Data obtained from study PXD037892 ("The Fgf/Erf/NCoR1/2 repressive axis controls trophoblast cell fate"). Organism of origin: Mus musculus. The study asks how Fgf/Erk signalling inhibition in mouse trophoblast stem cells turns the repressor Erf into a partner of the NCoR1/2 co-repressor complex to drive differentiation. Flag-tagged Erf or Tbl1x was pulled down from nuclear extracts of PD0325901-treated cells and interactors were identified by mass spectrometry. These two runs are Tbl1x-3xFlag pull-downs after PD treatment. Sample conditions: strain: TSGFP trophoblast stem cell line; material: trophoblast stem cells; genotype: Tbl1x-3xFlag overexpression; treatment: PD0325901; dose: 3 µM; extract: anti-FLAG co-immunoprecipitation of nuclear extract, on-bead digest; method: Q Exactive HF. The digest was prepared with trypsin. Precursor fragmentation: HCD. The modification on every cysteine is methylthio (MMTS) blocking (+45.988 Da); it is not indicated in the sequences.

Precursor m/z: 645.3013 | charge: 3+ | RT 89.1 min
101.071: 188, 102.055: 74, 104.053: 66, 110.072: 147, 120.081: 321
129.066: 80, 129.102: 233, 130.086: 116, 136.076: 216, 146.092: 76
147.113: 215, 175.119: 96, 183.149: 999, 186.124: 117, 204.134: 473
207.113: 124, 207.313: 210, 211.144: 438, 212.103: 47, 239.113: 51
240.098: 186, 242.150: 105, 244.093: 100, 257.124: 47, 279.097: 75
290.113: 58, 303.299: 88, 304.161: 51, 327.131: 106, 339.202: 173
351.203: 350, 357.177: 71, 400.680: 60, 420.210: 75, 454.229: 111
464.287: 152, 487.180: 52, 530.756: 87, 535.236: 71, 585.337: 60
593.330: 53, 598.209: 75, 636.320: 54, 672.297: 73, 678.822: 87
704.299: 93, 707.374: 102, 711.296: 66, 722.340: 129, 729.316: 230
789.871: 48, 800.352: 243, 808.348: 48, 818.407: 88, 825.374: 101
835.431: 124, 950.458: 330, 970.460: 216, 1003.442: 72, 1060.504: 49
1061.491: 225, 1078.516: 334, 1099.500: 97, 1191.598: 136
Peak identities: 101.07 a1, 102.06 immonium E, 110.07 immonium H, 120.08 immonium F, 129.10 y1-H2O, 130.09 y1-NH3, 147.11 y1, 239.11 b2-H2O, 240.10 b2-NH3, 242.15 int(GLA), 257.12 b2, 327.13 b3-NH3, 400.68 y8++, 420.21 y4, 535.24 y5, 672.30 y6, 678.82 y14++, 704.30 b7-H2O, 722.34 y15++, 729.32 y7, 800.35 y8, 970.46 y10, 1003.44 b10-H2O, 1099.50 y11
Suggested sequence: QQSFSGSLEGLAGHDGSEK
Est. probability: 99%
PTMs: none | Chemical formula: C80H124N24O32 | Error: +0.4 ppm | Intensity explained: 34% | Bonds covered: 11 of 18 | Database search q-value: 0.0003 | Taxon: Mus musculus | Observed mass: 1932.882 Da